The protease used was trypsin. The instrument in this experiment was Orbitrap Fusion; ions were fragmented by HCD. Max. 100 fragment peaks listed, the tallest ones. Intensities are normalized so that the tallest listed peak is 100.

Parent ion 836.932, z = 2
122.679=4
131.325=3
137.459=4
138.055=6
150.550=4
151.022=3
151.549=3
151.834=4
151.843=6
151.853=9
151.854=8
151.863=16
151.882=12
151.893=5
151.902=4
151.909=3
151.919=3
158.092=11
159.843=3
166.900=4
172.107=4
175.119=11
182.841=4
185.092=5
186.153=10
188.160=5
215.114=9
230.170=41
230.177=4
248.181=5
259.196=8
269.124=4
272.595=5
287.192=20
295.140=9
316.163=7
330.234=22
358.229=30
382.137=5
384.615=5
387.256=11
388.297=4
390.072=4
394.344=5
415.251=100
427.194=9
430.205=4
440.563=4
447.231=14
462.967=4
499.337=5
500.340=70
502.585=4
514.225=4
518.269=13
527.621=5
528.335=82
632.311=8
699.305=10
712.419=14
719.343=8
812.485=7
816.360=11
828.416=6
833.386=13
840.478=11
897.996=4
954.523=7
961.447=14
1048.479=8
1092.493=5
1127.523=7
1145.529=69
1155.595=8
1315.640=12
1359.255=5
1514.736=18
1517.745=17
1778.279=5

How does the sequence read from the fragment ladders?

Neutral precursor mass: 1671.849 Da, from m/z 836.932 at charge 2+.

From a start of water plus a proton (19.018), the y ions read from the C-terminal end:
y1 175.119: +156.101 = R
y(n) 447.231: +272.112 = residues not identified by this step
y(n) 518.269: +71.038 = A
y(n) 632.311: +114.042 = N
y(n) 719.343: +87.032 = S
y(n) 833.386: +114.043 = N
y(n) 961.447: +128.061 = Q
y(n) 1048.479: +87.032 = S
y(n) 1145.529: +97.050 = P
y(n) 1315.640: +170.111 = a mass that would fit A + V, or G + L/I
From the last y ion to the intact peptide (MH+): 357.22 = a mass that would fit Q, or A + G, after taking off the terminal +229.16

b ladder (N-terminus first), start = proton (1.007):
b1 287.192: +286.185 = G with the terminal +229.16
b2 358.229: +71.037 = A
b3 415.251: +57.022 = G
b4 528.335: +113.084 = L/I
b6 712.419: +184.084 = a mass that would fit P + S
b7 840.478: +128.059 = Q
b8 954.523: +114.045 = N
b10 1155.595: +201.072 = a mass that would fit N + S

That gives (tmt)-GAGLPSQNSNA(272.112 Da)R; these steps do not settle the rest. Read L as L or I.

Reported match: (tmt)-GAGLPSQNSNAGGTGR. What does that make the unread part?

- GGTG: calculated 272.112, observed 272.112
The whole peptide comes to 1671.849 Da, against 1671.849 measured.

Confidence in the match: 99%
Assignments:
y1-NH3+	158.092
y1+	175.119
int PS	185.092
y2-NH3+	215.114
tag ion	230.170
a1+	259.196
b1+	287.192
y3-NH3+	316.163
a2+	330.234
b2+	358.229
a3+	387.256
b3+	415.251
int PSQN	427.194
y5-NH3+	430.205
y5+	447.231
a4+	500.340
int PSQNS	514.225
y6+	518.269
b4+	528.335
y7+	632.311
b6+	712.419
y8+	719.343
a7+	812.485
y9-NH3+	816.360
p-NH3++	828.416
y9+	833.386
b7+	840.478
b8+	954.523
y10+	961.447
y11+	1048.479
y12-H2O+	1127.523
y12+	1145.529
b10+	1155.595
y14+	1315.640